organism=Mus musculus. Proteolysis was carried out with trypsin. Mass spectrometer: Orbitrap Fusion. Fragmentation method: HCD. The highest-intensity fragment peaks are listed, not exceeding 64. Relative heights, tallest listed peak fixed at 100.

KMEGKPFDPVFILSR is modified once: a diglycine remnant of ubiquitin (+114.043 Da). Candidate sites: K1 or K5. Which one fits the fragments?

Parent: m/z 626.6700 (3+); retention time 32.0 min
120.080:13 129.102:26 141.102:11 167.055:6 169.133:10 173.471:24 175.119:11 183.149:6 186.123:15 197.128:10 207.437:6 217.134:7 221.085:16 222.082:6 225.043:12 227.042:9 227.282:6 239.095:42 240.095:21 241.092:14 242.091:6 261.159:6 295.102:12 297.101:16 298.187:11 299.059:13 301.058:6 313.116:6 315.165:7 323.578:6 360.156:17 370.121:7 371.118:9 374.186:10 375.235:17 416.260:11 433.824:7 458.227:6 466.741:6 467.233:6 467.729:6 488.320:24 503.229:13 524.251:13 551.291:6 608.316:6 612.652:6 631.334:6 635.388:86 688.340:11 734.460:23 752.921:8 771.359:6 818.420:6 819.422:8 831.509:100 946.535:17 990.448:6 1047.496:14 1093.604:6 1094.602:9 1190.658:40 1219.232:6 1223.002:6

The peptide is K[GG]MEGKPFDPVFILSR, with the modification on K1. On the basis of b2 at 374.186, b3 at 503.229 and y13²⁺ at 752.921, the site that fits is K1, not K5.

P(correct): 0.95
Assignments:
- 831.509: y7
- 635.388: y5
- 1190.658: y10
- 488.320: y4
- 734.460: y6
- 946.535: y8
- 375.235: y3
- 360.156: int PFD
- 186.123: int GK
- 1047.496: b8
- 503.229: b3
- 120.080: imm. F
- 524.251: b8²⁺
- 175.119: y1
- 416.260: y7²⁺
- 688.340: b5
- 169.133: int PV-CO
- 197.128: int PV
- 374.186: b2
- 752.921: y13²⁺
- 315.165: int EGK
- 1093.604: y9
- 466.741: b7²⁺
- 261.159: int FI
- 458.227: b7-NH3²⁺